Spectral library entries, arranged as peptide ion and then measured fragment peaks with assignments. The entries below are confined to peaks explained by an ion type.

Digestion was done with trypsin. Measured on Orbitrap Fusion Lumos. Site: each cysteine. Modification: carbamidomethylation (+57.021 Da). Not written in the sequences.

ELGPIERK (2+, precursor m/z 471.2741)
102.055 [72] = a(1);
129.102 [328] = y(1)-H2O;
130.086 [16] = y(1)-NH3;
147.113 [31] = y(1);
215.139 [436] = a(2);
225.123 [96] = b(2)-H2O;
243.134 [46] = b(2);
300.155 [20] = b(3);
303.214 [24] = y(2);
312.694 [25] = y(5)-H2O^2;
397.208 [17] = b(4);
642.391 [92] = y(5);
681.404 [17] = y(6)-H2O;
682.387 [46] = y(6)-NH3;
699.413 [999] = y(6);
812.497 [265] = y(7);
941.542 [185] = p
Estimated confidence: confident

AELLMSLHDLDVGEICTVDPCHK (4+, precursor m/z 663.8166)
102.055 [159] = imm(E);
110.071 [64] = imm(H);
133.043 [98] = imm(C(cam));
147.112 [27] = y(1);
173.092 [513] = a(2);
173.128 [28] = internal SL-CO;
187.071 [58] = internal GE;
199.180 [106] = internal LL-CO;
201.087 [557] = b(2);
201.122 [25] = internal SL;
227.175 [50] = internal LL;
262.086 [29] = internal CT;
266.160 [37] = y(2)-H2O;
274.122 [27] = internal IC;
284.171 [110] = y(2);
300.156 [26] = internal GEI;
314.171 [183] = b(3);
395.147 [47] = internal PCH;
444.204 [47] = y(3);
476.181 [41] = internal CTVD;
481.204 [27] = internal HDLD;
523.242 [42] = y(4)-H2O;
541.254 [999] = y(4);
656.280 [261] = y(5);
755.348 [185] = y(6);
856.398 [385] = y(7);
998.417 [27] = y(8)-H2O;
999.397 [52] = y(8)-NH3;
1016.426 [636] = y(8);
1129.507 [178] = y(9);
1315.566 [48] = y(11);
1894.831 [42] = y(16);
2094.940 [25] = y(18)
Estimated confidence: confident

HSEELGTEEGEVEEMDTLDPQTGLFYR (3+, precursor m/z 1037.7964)
102.054 [36] = imm(E);
110.071 [30] = imm(H);
120.080 [15] = imm(F);
175.119 [88] = y(1);
187.070 [35] = internal EG;
201.122 [25] = internal EV-CO;
217.081 [28] = internal SE;
225.099 [29] = b(2);
226.118 [34] = internal PQ;
229.118 [50] = internal EV;
259.092 [70] = internal EE;
338.183 [49] = y(2);
483.180 [57] = b(4);
485.251 [37] = y(3);
491.264 [50] = y(8)^2;
596.268 [99] = b(5);
598.334 [27] = y(4);
655.355 [78] = y(5);
754.338 [38] = b(7);
756.406 [87] = y(6);
883.376 [75] = b(8);
963.492 [36] = y(8)-H2O;
964.478 [29] = y(8)-NH3;
981.511 [999] = y(8);
1012.422 [58] = b(9);
1069.436 [35] = b(10);
1096.537 [213] = y(9);
1180.469 [27] = b(11)-H2O;
1198.484 [243] = b(11);
1297.540 [92] = b(12);
1310.683 [25] = y(11)
Estimated confidence: confident

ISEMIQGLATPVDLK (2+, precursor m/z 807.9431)
102.055 [53] = imm(E);
104.053 [37] = imm(M);
129.102 [42] = y(1)-H2O;
147.113 [73] = y(1);
169.133 [36] = internal PV-CO;
173.128 [60] = a(2);
183.113 [131] = b(2)-H2O;
197.128 [35] = internal PV;
199.071 [47] = internal SE-H2O;
201.123 [117] = b(2);
217.082 [163] = internal SE;
217.136 [103] = internal MI-CO;
233.095 [42] = internal EM-CO;
242.150 [88] = internal IQ;
245.131 [63] = internal MI;
260.197 [185] = y(2);
261.090 [101] = internal EM;
299.171 [72] = internal IQG;
312.155 [807] = b(3)-H2O;
330.113 [43] = internal SEM-H2O;
330.165 [437] = b(3);
343.198 [40] = internal GLAT;
348.122 [381] = internal SEM;
373.189 [51] = internal MIQ;
375.223 [218] = y(3);
413.201 [82] = internal TPVD;
425.238 [151] = internal PVDL;
433.211 [127] = a(4);
443.194 [67] = b(4)-H2O;
461.206 [336] = b(4);
546.296 [52] = a(5);
553.334 [67] = y(5)-H2O;
571.344 [999] = y(5);
574.289 [31] = b(5);
672.393 [282] = y(6);
725.419 [48] = y(7)-H2O;
743.429 [299] = y(7);
759.370 [34] = b(7);
856.512 [113] = y(8);
913.534 [622] = y(9);
1023.583 [122] = y(10)-H2O;
1024.567 [357] = y(10)-NH3;
1041.592 [281] = y(10);
1154.676 [176] = y(11);
1285.718 [59] = y(12)
Estimated confidence: confident